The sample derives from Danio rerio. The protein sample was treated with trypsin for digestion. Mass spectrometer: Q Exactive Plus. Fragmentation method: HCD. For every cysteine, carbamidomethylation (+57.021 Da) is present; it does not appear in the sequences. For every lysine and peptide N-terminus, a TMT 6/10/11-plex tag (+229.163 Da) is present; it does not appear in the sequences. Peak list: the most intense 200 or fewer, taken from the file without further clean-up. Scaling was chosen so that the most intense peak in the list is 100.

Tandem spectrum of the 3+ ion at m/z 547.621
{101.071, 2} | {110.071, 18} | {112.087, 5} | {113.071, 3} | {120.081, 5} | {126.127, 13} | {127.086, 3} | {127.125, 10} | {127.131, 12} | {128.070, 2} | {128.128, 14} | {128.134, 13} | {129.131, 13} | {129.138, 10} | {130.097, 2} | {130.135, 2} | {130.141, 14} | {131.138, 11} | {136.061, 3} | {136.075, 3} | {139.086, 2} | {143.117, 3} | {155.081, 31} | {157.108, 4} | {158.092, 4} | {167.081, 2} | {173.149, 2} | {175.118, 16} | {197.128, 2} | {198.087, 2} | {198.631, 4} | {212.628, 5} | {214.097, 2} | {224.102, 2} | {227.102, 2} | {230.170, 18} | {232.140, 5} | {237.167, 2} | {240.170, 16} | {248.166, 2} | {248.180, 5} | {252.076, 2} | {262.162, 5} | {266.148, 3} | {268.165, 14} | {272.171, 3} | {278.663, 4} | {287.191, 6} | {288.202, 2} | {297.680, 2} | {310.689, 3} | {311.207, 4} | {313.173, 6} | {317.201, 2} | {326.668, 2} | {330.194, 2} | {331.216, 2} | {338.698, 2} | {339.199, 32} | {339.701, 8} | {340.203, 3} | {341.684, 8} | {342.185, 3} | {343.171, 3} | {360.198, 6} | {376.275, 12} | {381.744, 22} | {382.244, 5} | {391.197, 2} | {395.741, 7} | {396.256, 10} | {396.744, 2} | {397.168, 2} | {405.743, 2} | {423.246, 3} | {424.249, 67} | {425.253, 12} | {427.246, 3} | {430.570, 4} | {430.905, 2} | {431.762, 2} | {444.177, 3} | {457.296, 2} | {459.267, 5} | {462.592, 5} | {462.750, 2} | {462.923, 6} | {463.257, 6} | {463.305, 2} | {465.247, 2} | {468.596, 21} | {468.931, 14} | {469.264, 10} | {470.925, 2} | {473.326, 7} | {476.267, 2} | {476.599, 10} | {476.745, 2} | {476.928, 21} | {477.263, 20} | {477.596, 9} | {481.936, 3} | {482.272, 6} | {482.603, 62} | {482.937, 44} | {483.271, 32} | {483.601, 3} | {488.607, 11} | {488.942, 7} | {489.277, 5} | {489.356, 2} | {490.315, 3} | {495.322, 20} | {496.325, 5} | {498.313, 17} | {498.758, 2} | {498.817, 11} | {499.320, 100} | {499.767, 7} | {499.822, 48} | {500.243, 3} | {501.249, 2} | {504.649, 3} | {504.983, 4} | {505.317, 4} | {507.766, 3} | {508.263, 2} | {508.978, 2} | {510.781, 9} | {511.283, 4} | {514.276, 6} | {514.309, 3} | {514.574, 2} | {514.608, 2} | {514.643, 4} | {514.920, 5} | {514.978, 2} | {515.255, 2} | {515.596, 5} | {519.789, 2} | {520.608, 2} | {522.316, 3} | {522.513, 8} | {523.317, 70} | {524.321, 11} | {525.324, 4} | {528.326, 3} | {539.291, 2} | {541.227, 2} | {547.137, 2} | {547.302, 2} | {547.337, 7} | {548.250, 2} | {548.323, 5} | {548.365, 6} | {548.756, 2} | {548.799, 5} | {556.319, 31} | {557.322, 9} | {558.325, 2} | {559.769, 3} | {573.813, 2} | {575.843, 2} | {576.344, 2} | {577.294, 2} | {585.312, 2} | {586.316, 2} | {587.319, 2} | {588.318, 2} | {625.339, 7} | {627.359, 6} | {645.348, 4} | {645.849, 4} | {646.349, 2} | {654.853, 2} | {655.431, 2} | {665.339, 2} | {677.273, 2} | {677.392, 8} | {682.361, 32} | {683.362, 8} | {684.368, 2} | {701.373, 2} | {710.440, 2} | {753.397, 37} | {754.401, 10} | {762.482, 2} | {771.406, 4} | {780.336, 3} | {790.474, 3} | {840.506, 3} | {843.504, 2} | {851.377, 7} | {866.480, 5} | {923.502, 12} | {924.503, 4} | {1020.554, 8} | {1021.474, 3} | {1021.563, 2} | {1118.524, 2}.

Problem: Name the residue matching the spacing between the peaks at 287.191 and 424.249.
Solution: For a gap of 137.058, the match is histidine (H), with residue mass 137.059.

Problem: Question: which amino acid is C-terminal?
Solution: Arginine [R].

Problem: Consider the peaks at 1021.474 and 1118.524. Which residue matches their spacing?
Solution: A gap of 97.050 fits proline (P), residue mass 97.053.

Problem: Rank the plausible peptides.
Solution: {"GHVPGIAGS(ph)PVQGR": "99%"}

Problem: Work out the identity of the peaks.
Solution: 175.118 is y1, 232.140 is y2, 360.198 is y3, 459.267 is y4, 556.319 is y5, 278.663 is y5++, 780.336 is y7, 851.377 is y8, 1021.474 is y10, 1118.524 is y11, 559.769 is y11++, 287.191 is b1, 424.249 is b2, 212.628 is b2++, 523.317 is b3, 262.162 is b3++, 310.689 is b4++, 677.392 is b5, 339.199 is b5++, 790.474 is b6, 395.741 is b6++, 157.108 is y1-H2O, 158.092 is y1-NH3, 342.185 is y3-H2O, 343.171 is y3-NH3, 539.291 is y5-NH3, 625.339 is y6-H3PO4, 313.173 is y6-H3PO4++, 682.361 is y7-H3PO4, 341.684 is y7-H3PO4++, 753.397 is y8-H3PO4, 866.480 is y9-H3PO4, 923.502 is y10-H3PO4, 1020.554 is y11-H3PO4, 510.781 is y11-H3PO4++, 330.194 is b5-H2O++, 843.504 is b7-H2O, 396.256 is a2, 495.322 is a3, 762.482 is a6, 127.086 is internal PG-CO, 155.081 is internal PG, 197.128 is internal VP, 268.165 is internal PGI, 101.071 is immonium Q, 110.071 is immonium H, 112.087 is immonium R-NH3, 230.170 is intact tag, 126.127 is reporter ion, 127.125 is reporter ion, 127.131 is reporter ion, 128.128 is reporter ion, 128.134 is reporter ion, 129.131 is reporter ion, 129.138 is reporter ion, 130.135 is reporter ion, 130.141 is reporter ion, 131.138 is reporter ion, 339.701 is b5++ M+1, 340.203 is b5++ M+2, 425.253 is b2 M+1, 496.325 is a3 M+1, 511.283 is y11-H3PO4++ M+1, 524.321 is b3 M+1, 525.324 is b3 M+2, 557.322 is y5 M+1, 558.325 is y5 M+2, 683.362 is y7-H3PO4 M+1, 684.368 is y7-H3PO4 M+2, 754.401 is y8-H3PO4 M+1, 924.503 is y10-H3PO4 M+1, 1021.563 is y11-H3PO4 M+1